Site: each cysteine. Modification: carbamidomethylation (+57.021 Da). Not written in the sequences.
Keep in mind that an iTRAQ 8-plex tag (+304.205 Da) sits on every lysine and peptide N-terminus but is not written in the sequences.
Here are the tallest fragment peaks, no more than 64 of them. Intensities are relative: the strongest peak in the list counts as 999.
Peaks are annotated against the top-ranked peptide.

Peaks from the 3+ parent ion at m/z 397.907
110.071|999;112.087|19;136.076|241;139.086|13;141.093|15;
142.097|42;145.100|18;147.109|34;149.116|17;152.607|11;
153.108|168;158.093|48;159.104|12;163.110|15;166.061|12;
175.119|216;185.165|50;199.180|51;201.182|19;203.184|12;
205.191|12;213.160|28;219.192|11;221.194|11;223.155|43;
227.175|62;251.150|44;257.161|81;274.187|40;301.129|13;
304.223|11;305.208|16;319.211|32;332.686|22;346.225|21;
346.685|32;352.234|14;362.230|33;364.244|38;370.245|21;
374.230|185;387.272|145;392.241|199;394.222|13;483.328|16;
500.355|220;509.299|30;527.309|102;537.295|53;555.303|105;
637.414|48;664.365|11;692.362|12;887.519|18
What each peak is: 110.071 imm(H); 136.076 imm(Y); 500.355 y4; 175.119 y1; 392.241 b1; 387.272 y3; 555.303 b2; 527.309 a2; 257.161 y2-NH3; 227.175 int LL; 537.295 b2-H2O; 199.180 int LL-CO; 185.165 int LV-CO; 637.414 y5; 158.093 y1-NH3; 251.150 int HL; 223.155 int HL-CO; 274.187 y2; 346.685 b3 2+; 319.211 y5 2+; 509.299 b6 2+; 213.160 int LV; 370.245 y3-NH3; 112.087 imm(R-NH3); 483.328 y4-NH3; 301.129 int YH; 394.222 b4-H2O 2+; 692.362 b3; 664.365 a3
Best candidate: SYHLLVR [99%]
Modifications: only the fixed ones
Chemical formula: C48[13C]7H90N15[15N]O13
Intensity explained: 79%
Bonds covered: 6 of 6
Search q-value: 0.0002
Neutral mass: 1190.699 Da
Order not shown by the fragments: none

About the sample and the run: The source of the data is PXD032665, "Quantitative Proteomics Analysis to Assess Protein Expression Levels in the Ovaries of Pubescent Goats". Sample organism: Capra hircus. Digestion was done with trypsin. Measurements were performed with Q Exactive HF as the instrument.